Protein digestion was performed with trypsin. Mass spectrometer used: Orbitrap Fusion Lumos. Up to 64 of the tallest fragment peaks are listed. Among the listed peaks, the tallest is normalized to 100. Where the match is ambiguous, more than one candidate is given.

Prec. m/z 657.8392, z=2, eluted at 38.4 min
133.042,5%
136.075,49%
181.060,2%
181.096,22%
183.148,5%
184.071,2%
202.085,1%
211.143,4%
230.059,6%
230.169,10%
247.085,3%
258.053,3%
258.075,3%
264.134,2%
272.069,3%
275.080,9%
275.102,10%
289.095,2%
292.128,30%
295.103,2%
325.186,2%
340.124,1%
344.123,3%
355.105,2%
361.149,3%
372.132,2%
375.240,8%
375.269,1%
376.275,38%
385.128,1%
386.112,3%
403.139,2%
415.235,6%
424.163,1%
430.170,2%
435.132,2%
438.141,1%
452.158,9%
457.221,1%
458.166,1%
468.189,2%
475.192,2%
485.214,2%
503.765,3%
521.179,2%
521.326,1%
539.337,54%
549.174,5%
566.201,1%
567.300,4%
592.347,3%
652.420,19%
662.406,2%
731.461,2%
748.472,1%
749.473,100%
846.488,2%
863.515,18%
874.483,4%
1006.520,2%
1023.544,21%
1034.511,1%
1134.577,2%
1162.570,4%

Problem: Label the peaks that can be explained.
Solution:
376.28  y1
539.34  y2
652.42  y3
749.47  y4
375.24  y4²⁺
863.52  y5
1023.54  y6
292.13  b2
452.16  b3
566.20  b4
521.33  y2-H2O
731.46  y4-H2O
846.49  y5-NH3
1006.52  y6-NH3
503.77  y6-NH3²⁺
1134.58  y7-NH3
275.10  b2-NH3
435.13  b3-NH3
549.17  b4-NH3
264.13  a2
424.16  a3
183.15  internal PL-CO
211.14  internal PL
247.09  internal C(cam)N-CO
275.08  internal C(cam)N
289.10  internal QC(cam)
325.19  internal NPL
372.13  internal C(cam)NP
403.14  internal QC(cam)N
485.21  internal C(cam)NPL
133.04  imm. C(cam)
136.08  imm. Y
230.17  intact tag

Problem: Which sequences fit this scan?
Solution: YQC(cam)NPLYK(tmt) (0.99)

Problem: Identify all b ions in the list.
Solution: b2, b3 and b4.